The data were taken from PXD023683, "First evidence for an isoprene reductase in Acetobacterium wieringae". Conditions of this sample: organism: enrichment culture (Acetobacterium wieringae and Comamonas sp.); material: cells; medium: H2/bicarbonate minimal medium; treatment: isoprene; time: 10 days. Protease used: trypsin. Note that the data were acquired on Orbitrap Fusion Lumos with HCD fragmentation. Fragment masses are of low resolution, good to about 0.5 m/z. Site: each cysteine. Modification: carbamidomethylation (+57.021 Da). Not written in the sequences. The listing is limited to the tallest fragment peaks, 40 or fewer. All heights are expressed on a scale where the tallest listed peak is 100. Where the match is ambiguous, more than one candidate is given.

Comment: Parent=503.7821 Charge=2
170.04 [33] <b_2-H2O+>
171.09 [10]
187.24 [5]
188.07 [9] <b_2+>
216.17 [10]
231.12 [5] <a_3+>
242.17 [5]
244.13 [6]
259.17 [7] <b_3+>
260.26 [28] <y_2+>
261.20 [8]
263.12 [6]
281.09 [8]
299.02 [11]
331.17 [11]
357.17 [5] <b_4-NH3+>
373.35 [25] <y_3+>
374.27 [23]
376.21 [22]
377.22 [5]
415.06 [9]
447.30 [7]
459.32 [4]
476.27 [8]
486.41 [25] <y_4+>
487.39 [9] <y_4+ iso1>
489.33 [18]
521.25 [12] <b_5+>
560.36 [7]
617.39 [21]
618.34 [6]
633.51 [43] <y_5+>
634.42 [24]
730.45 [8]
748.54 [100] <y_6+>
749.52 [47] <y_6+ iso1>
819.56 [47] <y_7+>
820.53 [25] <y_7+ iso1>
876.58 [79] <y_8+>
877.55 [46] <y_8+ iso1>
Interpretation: [+43.0058]-SGADFLLIK (leaning)